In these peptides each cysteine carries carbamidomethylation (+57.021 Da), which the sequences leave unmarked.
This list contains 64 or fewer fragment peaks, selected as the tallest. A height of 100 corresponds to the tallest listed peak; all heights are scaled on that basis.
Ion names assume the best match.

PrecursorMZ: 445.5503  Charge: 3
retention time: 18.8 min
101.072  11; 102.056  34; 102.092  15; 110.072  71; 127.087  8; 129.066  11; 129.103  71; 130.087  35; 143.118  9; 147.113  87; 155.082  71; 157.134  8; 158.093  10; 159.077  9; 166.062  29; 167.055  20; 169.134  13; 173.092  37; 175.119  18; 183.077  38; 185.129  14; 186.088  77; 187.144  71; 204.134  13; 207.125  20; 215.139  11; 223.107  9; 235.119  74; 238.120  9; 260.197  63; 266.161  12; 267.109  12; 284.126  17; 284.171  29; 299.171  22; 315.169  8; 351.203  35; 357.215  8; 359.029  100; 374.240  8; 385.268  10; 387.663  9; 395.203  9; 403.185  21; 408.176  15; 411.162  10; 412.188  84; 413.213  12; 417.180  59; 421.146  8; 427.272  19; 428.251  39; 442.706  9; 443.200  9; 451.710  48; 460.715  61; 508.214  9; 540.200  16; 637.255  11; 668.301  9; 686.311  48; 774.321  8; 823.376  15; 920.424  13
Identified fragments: 102.056 [a(1)]; 110.072 [Imm-H]; 129.103 [y(1)-H2O]; 130.087 [y(1)-NH3]; 147.113 [y(1)]; 173.092 [a(2)]; 183.077 [b(2)-H2O]; 266.161 [y(2)-H2O]; 284.126 [b(3)-H2O]; 284.171 [y(2)]; 395.203 [y(3)-H2O]; 403.185 [y(7)-H2O++]; 411.162 [int HGTD]; 412.188 [y(7)++]; 413.213 [y(3)]; 451.710 [y(8)-H2O++]; 460.715 [y(8)++]; 508.214 [int PHGTD]; 637.255 [int PHGTDE]; 668.301 [y(6)-H2O]; 686.311 [y(6)]; 823.376 [y(7)]; 920.424 [y(8)]
Match: EATIPHGTDEHK [high]
Precursor error: +2.1 ppm
Intensity explained: 44%
Bonds covered: 6 of 11
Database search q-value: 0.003
Protein match: Protein F37C4.5 (CELE_ZK1055.7, O76449)
Neutral mass: 1333.629 Da
Order taken from the database: E1-I4, G7-D9

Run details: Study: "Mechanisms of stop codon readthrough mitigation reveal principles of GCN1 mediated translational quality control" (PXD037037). Species listed for the study: Caenorhabditis elegans and Homo sapiens. Digestion of the proteins employed trypsin. Setup: Q Exactive HF, HCD.